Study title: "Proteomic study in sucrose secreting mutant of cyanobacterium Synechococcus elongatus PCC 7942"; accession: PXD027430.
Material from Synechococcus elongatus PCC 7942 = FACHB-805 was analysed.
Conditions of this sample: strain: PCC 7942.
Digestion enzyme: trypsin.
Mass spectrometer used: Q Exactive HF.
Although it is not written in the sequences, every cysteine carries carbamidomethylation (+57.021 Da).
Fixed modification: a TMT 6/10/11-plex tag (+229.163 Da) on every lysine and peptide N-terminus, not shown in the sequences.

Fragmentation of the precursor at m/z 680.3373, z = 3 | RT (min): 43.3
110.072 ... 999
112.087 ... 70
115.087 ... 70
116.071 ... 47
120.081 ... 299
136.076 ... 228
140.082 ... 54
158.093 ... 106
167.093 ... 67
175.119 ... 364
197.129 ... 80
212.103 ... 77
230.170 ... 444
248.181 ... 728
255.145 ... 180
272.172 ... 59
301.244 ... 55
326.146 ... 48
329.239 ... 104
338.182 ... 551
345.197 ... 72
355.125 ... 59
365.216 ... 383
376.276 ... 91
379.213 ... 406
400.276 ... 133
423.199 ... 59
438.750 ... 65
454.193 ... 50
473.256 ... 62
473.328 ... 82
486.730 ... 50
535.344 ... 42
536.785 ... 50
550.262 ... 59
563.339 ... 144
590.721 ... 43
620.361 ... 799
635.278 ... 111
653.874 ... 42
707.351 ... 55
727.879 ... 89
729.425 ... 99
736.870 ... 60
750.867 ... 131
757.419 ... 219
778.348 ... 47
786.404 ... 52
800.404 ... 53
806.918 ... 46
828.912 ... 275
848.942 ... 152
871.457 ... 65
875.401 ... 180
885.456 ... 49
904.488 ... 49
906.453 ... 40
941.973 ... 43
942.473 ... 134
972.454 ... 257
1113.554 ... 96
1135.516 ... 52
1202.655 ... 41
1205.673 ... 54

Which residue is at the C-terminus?
Arginine [R].

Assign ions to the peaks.
imm H: 110.072
b4+: 620.361
y2+: 338.182
tag ion: 230.170
b5++: 379.213
y1+: 175.119
imm F: 120.081
y8+: 972.454
imm Y: 136.076
b5+: 757.419
y7+: 875.401
b3+: 563.339
b2+: 400.276
PPNNPD internal: 635.278
y1-NH3+: 158.093
b1+: 329.239
a5+: 729.425
PN internal: 212.103
imm R-NH3: 112.087
PPNN internal: 423.199
y4+: 550.262
a1+: 301.244
y9+: 1135.516
y8++: 486.730
b6+: 904.488
PNN internal: 326.146
y6+: 778.348
a3+: 535.344

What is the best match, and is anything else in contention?
* VAYGHFYPPNNPDYR [high, 99%]

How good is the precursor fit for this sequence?
The theoretical m/z is 680.3373, which gives an error of 0.0 ppm.

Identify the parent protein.
Probable peptidase (Synpcc7942_2053, Q31LI6), residues 380 to 394; number of other genes with the same peptide: 1.

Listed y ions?
y1, y2, y4, y6, y7, y8 and y9.